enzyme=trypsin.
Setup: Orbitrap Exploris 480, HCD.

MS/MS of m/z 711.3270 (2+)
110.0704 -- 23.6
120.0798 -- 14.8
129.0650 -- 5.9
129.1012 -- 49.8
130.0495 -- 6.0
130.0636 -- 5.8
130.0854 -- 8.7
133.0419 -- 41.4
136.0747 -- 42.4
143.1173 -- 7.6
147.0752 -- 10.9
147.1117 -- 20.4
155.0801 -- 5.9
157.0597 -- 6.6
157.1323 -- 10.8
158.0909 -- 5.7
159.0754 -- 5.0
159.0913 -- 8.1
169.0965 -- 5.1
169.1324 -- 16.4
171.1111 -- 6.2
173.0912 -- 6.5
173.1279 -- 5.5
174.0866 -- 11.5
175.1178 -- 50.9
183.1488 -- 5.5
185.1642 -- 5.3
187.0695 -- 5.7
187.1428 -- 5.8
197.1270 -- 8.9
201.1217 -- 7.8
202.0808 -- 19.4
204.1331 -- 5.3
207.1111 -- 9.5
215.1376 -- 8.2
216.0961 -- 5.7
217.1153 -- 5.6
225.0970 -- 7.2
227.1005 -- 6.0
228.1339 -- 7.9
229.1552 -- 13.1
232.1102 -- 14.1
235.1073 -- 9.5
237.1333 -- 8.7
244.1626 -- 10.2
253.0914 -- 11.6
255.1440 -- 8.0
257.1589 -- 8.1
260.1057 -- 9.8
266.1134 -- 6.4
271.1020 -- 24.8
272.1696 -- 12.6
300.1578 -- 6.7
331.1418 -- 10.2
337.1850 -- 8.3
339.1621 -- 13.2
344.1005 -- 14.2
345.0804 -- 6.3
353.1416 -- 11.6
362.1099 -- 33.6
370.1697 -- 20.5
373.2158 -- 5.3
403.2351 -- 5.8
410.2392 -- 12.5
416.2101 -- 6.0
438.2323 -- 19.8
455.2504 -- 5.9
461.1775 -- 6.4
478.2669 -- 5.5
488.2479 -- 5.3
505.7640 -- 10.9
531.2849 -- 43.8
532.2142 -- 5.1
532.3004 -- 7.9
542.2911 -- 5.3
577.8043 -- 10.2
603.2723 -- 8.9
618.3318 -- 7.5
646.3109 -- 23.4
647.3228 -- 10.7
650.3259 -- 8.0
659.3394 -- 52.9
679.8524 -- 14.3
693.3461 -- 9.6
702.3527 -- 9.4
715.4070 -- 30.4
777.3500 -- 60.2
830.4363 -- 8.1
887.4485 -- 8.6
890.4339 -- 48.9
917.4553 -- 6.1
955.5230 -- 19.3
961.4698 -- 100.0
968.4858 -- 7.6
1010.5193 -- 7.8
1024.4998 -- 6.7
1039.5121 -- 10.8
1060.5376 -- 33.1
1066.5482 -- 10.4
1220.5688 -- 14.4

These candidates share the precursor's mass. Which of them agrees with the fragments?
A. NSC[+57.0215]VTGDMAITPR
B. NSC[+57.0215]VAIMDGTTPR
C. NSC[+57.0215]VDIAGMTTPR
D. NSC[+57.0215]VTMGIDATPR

B - NSC[+57.0215]VAIMDGTTPR. Series b and y, matched ions: 9 for A, 14 for B, 9 for C and 9 for D.

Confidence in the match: near certain
Peak identities: 133.0419 is immonium C(cam), 158.0909 is y1-NH3, 174.0866 is a2, 175.1178 is y1, 202.0808 is b2, 255.1440 is y2-NH3, 272.1696 is y2, 331.1418 is internal-C[+57.0215]VA, 344.1005 is b3-H2O, 345.0804 is b3-NH3, 362.1099 is b3, 373.2158 is y3, 461.1775 is b4, 531.2849 is y5, 532.2142 is b5, 646.3109 is y6, 777.3500 is y7, 890.4339 is y8, 961.4698 is y9, 1060.5376 is y10, 1220.5688 is y11